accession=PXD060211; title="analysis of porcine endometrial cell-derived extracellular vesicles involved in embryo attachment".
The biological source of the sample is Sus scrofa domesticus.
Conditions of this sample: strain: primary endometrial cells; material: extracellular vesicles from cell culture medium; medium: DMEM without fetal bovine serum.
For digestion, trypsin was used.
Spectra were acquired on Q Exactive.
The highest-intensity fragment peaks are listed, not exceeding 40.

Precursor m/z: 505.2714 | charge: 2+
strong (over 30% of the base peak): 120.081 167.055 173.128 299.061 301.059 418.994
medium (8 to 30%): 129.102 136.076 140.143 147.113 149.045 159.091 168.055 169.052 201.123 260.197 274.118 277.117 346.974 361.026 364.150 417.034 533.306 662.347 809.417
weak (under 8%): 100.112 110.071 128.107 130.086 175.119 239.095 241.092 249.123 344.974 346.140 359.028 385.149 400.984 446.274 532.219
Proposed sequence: SLFESWLK
Estimated confidence: 99%
Elemental formula: C49H72N10O13
Monoisotopic mass: 1008.5280 Da
Precursor error: +0.2 ppm
Bonds covered: 6 of 7
Neutral mass: 1008.528 Da
Residues whose order the peaks leave open: S1-L2
Fragment annotation:
| m/z | ion |
|---|---|
| 120.081 | Imm-F |
| 129.102 | y1-H2O |
| 130.086 | y1-NH3 |
| 147.113 | y1 |
| 159.091 | Imm-W |
| 173.128 | a2 |
| 201.123 | b2 |
| 260.197 | y2 |
| 346.140 | FES-H2O internal |
| 364.150 | FES internal |
| 446.274 | y3 |
| 533.306 | y4 |
| 662.347 | y5 |
| 809.417 | y6 |